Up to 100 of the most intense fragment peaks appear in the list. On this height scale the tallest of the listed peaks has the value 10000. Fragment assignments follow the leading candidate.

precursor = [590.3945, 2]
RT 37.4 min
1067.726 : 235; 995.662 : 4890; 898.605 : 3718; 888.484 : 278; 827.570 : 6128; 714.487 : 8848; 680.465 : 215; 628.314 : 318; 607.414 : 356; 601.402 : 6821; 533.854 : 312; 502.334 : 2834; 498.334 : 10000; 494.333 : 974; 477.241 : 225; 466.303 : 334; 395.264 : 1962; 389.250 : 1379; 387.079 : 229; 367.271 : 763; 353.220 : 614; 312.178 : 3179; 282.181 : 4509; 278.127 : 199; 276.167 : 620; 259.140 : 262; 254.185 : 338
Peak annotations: y2 +TR = 276.17, y3 +I = 389.25, y4 +L = 502.33, y5 +V = 601.40, y6 +I = 714.49, y7 +I = 827.57, y8 +A = 898.61, y9 +P = 995.66, y9++ = 498.33, y10++ +A = 533.85, b3 +LAP = 282.18, b4 +A = 353.22, b5 +I = 466.30, y2-NH3 = 259.14, a3 = 254.19, internal PAII = 395.26, internal PAIIV = 494.33, internal PAIIVL = 607.41
Top candidate: LAPAIIVLITR
Probability: 0.50
Alternative assignments: IAPAIIVLITR, probability 0.50

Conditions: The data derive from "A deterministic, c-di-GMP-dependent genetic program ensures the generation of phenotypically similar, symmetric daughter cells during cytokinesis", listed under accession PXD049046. Sample from Myxococcus xanthus. Enzyme used for proteolysis: trypsin. Instrument: Orbitrap Exploris 480; fragmentation: HCD.